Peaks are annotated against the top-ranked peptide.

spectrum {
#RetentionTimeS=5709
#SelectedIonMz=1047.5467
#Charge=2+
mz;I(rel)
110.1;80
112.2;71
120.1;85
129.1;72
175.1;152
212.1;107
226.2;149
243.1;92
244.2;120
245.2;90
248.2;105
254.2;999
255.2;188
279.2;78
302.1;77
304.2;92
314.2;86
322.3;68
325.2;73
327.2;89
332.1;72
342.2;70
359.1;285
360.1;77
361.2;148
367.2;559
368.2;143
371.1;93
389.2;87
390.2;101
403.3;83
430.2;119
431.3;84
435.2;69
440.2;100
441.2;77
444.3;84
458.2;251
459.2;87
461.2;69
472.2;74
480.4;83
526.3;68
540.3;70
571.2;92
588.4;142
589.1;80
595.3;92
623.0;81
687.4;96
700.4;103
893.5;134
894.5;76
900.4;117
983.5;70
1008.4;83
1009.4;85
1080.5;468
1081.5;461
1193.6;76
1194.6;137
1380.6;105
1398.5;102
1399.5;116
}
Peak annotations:
y(1)+	175.1
y(2)+	304.2
y(3)+	403.3
y(7)+	893.5
y(8)+	1008.4
y(10)++	623.0
b(2)+	254.2
b(3)+	367.2
b(4)+	480.4
b(5)+	595.3
y(12)-H2O+	1380.6
a(1)+	112.2
a(2)+	226.2
Imm-H	110.1
Imm-F	120.1
b(3)+ iso1	368.2
y(7)+ iso1	894.5
First choice: (+26.02)-INIIDTPGHVDFTIEVER
Chance of being right: 0.90
PTMs: an acetaldehyde adduct on the N-terminus
Calculated monoisotopic mass: 2093.0793 Da
Bonds covered: 10 of 17
Neutral mass: 2093.079 Da

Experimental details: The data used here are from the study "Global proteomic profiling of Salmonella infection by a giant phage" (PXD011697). Species sampled: Salmonella phage SPN3US. The sample: material: cells; medium: M9CA medium with glucose. Digest: trypsin. Instrument used: Orbitrap Fusion Lumos. Fragment masses are of low resolution, good to about 0.5 m/z.